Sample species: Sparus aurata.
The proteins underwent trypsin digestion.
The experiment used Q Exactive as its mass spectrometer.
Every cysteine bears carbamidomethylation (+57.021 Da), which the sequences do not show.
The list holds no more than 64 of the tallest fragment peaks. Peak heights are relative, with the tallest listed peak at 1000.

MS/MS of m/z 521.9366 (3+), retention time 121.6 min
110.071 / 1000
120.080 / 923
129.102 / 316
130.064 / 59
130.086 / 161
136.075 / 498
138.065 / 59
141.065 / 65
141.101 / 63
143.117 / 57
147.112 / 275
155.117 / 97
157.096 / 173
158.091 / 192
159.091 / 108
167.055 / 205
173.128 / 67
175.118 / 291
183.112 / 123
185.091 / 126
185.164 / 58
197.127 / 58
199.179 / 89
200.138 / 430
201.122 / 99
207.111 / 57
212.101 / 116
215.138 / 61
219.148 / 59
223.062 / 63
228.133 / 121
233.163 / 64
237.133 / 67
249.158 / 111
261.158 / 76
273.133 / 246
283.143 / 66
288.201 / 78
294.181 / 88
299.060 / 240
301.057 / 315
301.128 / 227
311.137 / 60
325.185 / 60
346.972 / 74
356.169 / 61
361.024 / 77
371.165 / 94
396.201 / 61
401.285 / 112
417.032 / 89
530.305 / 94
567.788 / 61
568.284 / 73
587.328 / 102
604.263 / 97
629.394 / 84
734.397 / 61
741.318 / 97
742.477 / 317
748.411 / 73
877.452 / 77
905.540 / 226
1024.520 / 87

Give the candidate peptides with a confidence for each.
SPNIQFEAFHVFK (99%)

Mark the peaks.
  110.071 immonium H
  120.080 immonium F
  129.102 y1-H2O
  130.086 y1-NH3
  147.112 y1
  157.096 a2
  185.091 b2
  197.127 y3++
  294.181 y2
  325.185 internal-PNI
  356.169 internal-AFH
  530.305 y4
  567.788 y9-H2O++
  568.284 y9-NH3++
  748.411 y6
  877.452 y7
  1024.520 y8

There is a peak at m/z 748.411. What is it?
Identity of m/z 748.411: y6 - the last 6 residues (AFHVFK), charge 1+.

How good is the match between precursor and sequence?
Taking 521.9367 as the calculated m/z, the error equals -0.1 ppm.